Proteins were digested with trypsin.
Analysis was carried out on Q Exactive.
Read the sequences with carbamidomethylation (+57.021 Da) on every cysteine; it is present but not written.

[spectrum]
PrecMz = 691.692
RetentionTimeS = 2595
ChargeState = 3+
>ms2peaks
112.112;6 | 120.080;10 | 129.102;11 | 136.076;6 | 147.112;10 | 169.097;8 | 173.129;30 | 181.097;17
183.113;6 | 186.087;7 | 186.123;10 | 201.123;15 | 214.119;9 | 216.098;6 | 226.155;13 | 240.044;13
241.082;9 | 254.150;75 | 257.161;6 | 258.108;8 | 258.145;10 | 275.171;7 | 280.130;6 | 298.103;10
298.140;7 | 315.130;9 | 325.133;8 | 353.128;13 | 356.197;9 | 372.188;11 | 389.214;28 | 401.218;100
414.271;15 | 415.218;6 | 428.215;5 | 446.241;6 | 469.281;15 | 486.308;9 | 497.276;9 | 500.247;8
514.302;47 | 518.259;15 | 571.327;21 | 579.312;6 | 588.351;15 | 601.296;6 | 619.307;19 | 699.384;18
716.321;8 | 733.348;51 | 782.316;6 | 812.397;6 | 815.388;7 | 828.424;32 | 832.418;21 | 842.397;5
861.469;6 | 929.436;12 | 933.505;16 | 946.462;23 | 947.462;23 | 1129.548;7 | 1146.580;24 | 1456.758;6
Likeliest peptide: (+26)-INFLGQEVSLNVNTENQK
How sure: probable, 90%
Competing matches: none in contention
Monoisotopic mass: 2072.0538 Da
Intensity explained: 78%
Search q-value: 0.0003
Measured neutral mass: 2072.054 Da
Residues the ladder does not order: I1-N2, S9-L10
What each peak is: 147.112 [y1], 275.171 [y2], 389.214 [y3], 518.259 [y4], 619.307 [y5], 733.348 [y6], 832.418 [y7], 946.462 [y8], 1146.580 [y10], 254.150 [b2], 401.218 [b3], 514.302 [b4], 571.327 [b5], 699.384 [b6], 828.424 [b7], 129.102 [y1-H2O], 257.161 [y2-H2O], 258.145 [y2-NH3], 372.188 [y3-NH3], 500.247 [y4-H2O], 601.296 [y5-H2O], 716.321 [y6-NH3], 815.388 [y7-NH3], 929.436 [y8-NH3], 1129.548 [y10-NH3], 497.276 [b4-NH3], 112.112 [a1], 226.155 [a2], 486.308 [a4], 173.129 [SL-CO internal], 183.113 [SL-H2O internal], 186.087 [GQ internal], 186.123 [NV-CO internal], 201.123 [SL internal], 214.119 [NV internal], 216.098 [NT internal], 258.108 [QE internal], 315.130 [GQE internal], 428.215 [LGQE internal], 446.241 [FLGQ internal], 120.080 [imm. F], 947.462 [y8 13C]